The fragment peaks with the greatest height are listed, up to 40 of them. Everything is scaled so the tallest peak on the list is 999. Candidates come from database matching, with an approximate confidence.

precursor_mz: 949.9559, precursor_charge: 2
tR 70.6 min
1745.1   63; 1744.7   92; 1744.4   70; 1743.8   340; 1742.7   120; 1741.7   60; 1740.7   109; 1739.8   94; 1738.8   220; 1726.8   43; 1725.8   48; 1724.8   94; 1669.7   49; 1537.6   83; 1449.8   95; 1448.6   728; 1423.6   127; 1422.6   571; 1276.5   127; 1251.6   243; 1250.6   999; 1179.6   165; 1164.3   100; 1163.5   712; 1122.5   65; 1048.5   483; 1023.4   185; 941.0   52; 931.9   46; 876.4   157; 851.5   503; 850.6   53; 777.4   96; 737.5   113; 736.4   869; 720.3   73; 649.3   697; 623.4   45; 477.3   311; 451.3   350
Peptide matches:
#1 [TMTpro]-GDGDAGVGDDIGDYLR | firm
Mods: a TMTpro tag on the N-terminus | Molecular formula: C73[13C]7H124N20[15N]2O31 | Monoisotopic mass: 1897.8978 Da | Error: -0.3 ppm | Intensity explained: 85% | Bond coverage: 11 of 15 | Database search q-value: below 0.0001 | Species: Streptomyces formicae | Neutral mass: 1897.897 Da
Fragment assignments:
- 451.3: y3
- 477.3: b2
- 623.4: y5
- 649.3: b4
- 720.3: b5
- 736.4: y6
- 737.5: y6 isotope
- 777.4: b6
- 851.5: y7
- 876.4: b7
- 941.0: p-H2O++
- 1023.4: y9
- 1048.5: b9
- 1122.5: y10
- 1163.5: b10
- 1179.6: y11
- 1250.6: y12
- 1251.6: y12 isotope
- 1276.5: b11
- 1422.6: y14
- 1423.6: y14 isotope
- 1448.6: b13
- 1449.8: b13 isotope
- 1537.6: y15
- 1724.8: b15
- 1725.8: b15 isotope

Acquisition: The sample analysed here came from Streptomyces formicae. Proteolytic enzyme: trypsin. Measured on Orbitrap Eclipse (CID). The fragment scans are low resolution (about ±0.5 m/z).